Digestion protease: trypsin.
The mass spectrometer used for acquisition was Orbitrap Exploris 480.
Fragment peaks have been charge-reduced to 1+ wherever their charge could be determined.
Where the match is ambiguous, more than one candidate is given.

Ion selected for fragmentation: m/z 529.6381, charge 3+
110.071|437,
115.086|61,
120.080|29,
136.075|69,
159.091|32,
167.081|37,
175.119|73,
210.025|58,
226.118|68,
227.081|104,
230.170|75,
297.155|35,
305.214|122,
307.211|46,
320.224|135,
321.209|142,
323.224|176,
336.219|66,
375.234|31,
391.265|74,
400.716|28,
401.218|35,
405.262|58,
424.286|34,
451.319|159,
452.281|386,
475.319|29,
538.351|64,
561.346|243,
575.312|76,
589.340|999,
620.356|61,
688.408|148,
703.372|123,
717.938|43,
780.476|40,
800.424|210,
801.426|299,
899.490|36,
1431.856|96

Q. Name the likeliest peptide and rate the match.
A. (tmtpro)-FHVVPQAELSR
Confidence in the match: secure, 99%

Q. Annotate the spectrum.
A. {"y1": 175.119, "y3": 375.234, "y5": 575.312, "y6": 703.372, "y7": 800.424, "y7(2+)": 400.716, "y8": 899.490, "b1": 452.281, "b2": 589.340, "b3": 688.408, "a1": 424.286, "a2": 561.346, "int(PQ)": 226.118, "int(PQA)": 297.155, "imm. H": 110.071, "imm. F": 120.080, "intact tag": 305.214}

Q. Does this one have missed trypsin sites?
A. It has none.

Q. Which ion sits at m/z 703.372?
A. The ion observed at m/z 703.372 is y6. It represents the last 6 residues (QAELSR), charge 1+.

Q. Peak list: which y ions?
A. y1, y3, y5, y6, y7 and y8.

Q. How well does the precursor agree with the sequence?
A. The error is +1.5 ppm relative to the theoretical m/z of 529.6373.